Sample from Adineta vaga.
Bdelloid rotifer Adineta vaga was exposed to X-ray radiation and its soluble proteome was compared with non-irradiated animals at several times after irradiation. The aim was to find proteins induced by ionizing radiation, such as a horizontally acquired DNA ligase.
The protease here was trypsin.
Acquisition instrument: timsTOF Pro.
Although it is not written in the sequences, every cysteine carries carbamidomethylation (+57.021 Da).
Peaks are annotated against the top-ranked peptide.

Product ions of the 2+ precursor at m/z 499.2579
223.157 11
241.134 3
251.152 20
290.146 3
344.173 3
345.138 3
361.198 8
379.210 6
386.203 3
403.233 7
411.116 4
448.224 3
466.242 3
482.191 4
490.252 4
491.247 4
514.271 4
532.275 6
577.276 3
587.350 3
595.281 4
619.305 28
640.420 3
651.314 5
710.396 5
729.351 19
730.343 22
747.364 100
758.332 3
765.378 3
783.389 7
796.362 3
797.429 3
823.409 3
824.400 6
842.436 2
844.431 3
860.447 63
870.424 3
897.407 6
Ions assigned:
290.146 → y2+
403.233 → y3+
532.275 → y4+
619.305 → y5+
747.364 → y6+
860.447 → y7+
251.152 → b2+
379.210 → b3+
466.242 → b4+
595.281 → b5+
823.409 → b7+
386.203 → y3-NH3+
514.271 → y4-H2O+
729.351 → y6-H2O+
730.343 → y6-NH3+
842.436 → y7-H2O+
361.198 → b3-H2O+
448.224 → b4-H2O+
577.276 → b5-H2O+
223.157 → a2+
490.252 → p-H2O++
Peptide call: HIQSELDR
P(correct): 0.50
Other candidates: HLQSELDR (0.50)